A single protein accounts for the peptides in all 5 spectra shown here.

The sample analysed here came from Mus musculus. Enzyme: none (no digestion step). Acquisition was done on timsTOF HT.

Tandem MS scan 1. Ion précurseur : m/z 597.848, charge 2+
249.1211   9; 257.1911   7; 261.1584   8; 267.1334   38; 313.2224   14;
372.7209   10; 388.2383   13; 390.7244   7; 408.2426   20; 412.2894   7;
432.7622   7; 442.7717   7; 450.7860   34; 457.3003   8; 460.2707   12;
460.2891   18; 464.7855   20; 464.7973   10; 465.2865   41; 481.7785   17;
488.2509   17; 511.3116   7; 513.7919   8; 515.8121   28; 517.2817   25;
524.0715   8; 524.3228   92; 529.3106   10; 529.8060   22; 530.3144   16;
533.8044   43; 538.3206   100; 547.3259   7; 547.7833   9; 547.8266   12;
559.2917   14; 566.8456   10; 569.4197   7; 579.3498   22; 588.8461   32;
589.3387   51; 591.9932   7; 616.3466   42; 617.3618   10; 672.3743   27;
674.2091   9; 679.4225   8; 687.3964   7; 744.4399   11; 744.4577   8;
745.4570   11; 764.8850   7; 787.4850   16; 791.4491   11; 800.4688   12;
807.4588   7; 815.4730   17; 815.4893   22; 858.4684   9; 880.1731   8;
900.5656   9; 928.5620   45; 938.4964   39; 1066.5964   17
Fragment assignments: y2 +FT 267.1334, y5 +KAI 579.3498, y7 +EV 807.4588, y8 +M 938.4964, y9 +K 1066.5964, y9++ 533.8044, b3 +KKM 388.2383, b4 +E 517.2817, b5 +V 616.3466, b6 +K 744.4399, b6++ 372.7209, b7 +A 815.4730, b7++ 408.2426, b8 +I 928.5620, b8++ 464.7855, b9++ +F 538.3206, y2-H2O 249.1211, b9-H2O++ 529.3106, b9-NH3++ 529.8060, a7 787.4850, a8 900.5656, parent-H2O++ 588.8461, parent-NH3++ 589.3387, int. IF 261.1584, int. KAI 313.2224, int. VKAI 412.2894, int. KAIF 460.2891, int. KMEV 488.2509
Possible sequences:
1. KKMEVKAIFT (prob. 0.99)

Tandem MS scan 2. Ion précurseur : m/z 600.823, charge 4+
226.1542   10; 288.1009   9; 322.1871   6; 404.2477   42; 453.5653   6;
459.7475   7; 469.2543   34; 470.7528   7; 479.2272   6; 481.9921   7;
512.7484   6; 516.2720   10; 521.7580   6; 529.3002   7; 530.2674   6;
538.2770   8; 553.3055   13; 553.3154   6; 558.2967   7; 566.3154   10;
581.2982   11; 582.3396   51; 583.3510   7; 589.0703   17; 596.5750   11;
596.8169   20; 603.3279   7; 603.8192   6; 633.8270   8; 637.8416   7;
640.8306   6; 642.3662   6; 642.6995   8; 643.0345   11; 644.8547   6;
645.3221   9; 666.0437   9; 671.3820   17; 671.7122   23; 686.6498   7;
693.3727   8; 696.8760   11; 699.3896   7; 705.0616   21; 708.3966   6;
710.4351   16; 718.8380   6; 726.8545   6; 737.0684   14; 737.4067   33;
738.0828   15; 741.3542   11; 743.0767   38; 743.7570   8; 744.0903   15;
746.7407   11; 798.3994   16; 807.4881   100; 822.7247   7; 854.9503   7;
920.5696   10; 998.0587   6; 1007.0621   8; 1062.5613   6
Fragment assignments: y2 +FR 322.1871, y3 +F 469.2543, y4 +L 582.3396, y5 +K 710.4351, y6 +P 807.4881, y6++ 404.2477, y7 +L 920.5696, y15+++ 642.3662, y16+++ +S 671.3820, y17+++ +T 705.0616, y18+++ +N 743.0767, b2 +(+42.01)-MN 288.1009, y16-NH3++ 998.0587, int. PK 226.1542, y15+++ isotope 642.6995, y15+++ 2nd isotope 643.0345, y16+++ isotope 671.7122
Possible sequences:
1. (+42.01)-MNTSFTRKSHTFLPKLFFR (prob. 0.99)

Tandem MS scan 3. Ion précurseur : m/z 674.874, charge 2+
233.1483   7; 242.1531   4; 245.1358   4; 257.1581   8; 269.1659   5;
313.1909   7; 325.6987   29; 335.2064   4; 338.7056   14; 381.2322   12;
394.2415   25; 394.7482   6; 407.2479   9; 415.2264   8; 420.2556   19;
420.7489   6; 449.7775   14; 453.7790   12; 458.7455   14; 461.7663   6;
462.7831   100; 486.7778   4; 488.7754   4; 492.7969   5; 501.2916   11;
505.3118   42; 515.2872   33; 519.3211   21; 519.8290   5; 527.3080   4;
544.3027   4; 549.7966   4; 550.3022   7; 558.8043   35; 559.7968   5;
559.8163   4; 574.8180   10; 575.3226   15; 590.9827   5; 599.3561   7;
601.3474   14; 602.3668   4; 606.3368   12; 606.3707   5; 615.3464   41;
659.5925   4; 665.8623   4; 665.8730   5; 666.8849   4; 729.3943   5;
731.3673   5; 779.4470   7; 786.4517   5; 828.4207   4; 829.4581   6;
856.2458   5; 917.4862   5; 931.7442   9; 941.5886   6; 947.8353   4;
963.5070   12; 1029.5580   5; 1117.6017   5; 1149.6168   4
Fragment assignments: y2 +LT 233.1483, y8 963.5070, y10++ +GK 574.8180, b6 599.3561, b8++ +WM 458.7455, b9 +L 1029.5580, b9++ 515.2872, b10++ +S 558.8043, b11++ +L 615.3464, b10-H2O++ 549.7966, b11-H2O++ 606.3368, parent-H2O++ 665.8730
Possible sequences:
1. SLGKGRWMLSLT (prob. 0.99)

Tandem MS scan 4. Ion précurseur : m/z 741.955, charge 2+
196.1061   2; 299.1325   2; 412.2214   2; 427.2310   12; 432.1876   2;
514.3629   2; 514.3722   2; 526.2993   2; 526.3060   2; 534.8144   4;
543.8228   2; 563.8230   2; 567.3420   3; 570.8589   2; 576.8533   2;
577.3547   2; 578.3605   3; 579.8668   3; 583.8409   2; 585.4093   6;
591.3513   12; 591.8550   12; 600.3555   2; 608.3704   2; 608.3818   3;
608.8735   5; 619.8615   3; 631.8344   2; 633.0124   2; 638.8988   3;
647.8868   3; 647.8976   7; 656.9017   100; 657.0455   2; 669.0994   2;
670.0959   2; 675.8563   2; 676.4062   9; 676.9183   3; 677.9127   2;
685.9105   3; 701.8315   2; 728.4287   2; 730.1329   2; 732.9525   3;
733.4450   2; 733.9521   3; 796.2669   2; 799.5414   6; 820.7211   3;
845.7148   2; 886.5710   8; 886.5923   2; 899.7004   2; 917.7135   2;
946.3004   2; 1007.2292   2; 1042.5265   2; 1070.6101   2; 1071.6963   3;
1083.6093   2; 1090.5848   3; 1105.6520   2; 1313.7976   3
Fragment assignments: y4 514.3722, y5 +A 585.4093, y7 +TL 799.5414, y8 +S 886.5710, y10 +GK 1071.6963, y11++ +S 579.8668, y12++ +G 608.3704, y13++ +P 656.9017, b5 412.2214, b13++ 619.8615, b14++ +I 676.4062, y11-H2O++ 570.8589, y13-H2O++ 647.8976, parent-H2O++ 732.9525, parent-NH3++ 733.4450, int. PGSGK 427.2310, parent-NH3++ isotope 733.9521
Possible sequences:
1. GLPGSGKSTLARLIL (prob. 0.99)

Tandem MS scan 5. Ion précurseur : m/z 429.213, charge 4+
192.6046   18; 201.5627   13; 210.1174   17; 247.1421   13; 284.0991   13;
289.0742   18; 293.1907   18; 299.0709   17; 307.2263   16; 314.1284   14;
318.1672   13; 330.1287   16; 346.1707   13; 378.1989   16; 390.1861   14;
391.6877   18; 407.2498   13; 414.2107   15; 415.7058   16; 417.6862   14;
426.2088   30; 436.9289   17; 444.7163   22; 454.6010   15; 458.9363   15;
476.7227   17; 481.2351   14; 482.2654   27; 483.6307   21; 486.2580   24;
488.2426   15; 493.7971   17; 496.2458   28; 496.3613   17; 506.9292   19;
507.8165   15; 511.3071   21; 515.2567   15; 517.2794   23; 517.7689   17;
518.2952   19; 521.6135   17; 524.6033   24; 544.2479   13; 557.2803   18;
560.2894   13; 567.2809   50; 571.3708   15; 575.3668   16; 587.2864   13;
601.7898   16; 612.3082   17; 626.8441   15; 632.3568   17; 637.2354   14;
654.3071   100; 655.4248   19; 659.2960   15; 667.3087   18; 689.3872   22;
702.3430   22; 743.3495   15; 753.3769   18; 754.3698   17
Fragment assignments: y4 496.2458, y5 +A 567.2809, y6 +S 654.3071, y7 +V 753.3769, y10++ +TKM 557.2803, b4 544.2479, b7++ +GTK 415.7058, b8++ +M 481.2351, b12++ 667.3087
Possible sequences:
1. KYHDGTKMVSADAYK (prob. 0.99)

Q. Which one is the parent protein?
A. 2',3'-cyclic-nucleotide 3'-phosphodiesterase (Cnp, P16330).

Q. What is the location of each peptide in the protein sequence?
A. MNTSFTRKSHTFLPKLFFR (1-19), GLPGSGKSTLARLIL (57-71), KYHDGTKMVSADAYK (73-87), SLGKGRWMLSLT (373-384), KKMEVKAIFT (385-394).

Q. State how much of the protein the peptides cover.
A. In residues: 71 of 420, or 17%.